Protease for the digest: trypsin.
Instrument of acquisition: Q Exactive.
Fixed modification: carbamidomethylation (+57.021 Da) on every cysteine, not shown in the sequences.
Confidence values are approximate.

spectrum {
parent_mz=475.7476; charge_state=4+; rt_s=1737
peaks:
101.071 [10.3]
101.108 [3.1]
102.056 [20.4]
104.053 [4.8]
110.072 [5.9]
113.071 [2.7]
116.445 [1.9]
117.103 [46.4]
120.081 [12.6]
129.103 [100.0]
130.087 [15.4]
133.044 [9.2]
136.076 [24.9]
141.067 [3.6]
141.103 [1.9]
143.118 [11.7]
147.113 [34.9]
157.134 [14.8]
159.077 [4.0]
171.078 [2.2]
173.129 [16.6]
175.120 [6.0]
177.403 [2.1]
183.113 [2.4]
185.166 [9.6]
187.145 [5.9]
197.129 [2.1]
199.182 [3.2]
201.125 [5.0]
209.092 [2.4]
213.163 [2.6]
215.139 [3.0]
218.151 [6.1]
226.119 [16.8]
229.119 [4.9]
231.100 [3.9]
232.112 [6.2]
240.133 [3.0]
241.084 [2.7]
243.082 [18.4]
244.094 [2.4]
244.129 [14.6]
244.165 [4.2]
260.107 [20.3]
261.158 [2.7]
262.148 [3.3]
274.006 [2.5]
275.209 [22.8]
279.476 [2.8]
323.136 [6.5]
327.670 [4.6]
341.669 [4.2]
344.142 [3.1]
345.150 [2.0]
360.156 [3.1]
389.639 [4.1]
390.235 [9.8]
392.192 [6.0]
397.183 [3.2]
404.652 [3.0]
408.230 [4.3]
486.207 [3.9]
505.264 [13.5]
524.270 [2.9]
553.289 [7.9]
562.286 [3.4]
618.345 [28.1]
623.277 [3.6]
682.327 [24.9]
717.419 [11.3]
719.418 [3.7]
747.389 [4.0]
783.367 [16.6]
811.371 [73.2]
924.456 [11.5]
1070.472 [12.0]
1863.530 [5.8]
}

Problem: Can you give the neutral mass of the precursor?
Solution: Evaluating 4 × (m/z − 1.00728) gives 1898.961 Da.

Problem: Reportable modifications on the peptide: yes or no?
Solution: Negative.

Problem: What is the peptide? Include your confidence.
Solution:
#1 VCPNRANEELVLDDKK	high

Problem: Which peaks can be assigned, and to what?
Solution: 101.108 = imm. K | 102.056 = imm. E | 129.103 = y1-H2O | 130.087 = y1-NH3 | 133.044 = imm. C(cam) | 147.113 = y1 | 232.112 = a2 | 244.129 = y4-H2O^2 | 260.107 = b2 | 275.209 = y2 | 390.235 = y3 | 505.264 = y4 | 553.289 = int PNRAN | 618.345 = y5 | 682.327 = int PNRANE | 717.419 = y6 | 1070.472 = b9

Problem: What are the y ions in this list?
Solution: y1, y2, y3, y4, y5 and y6.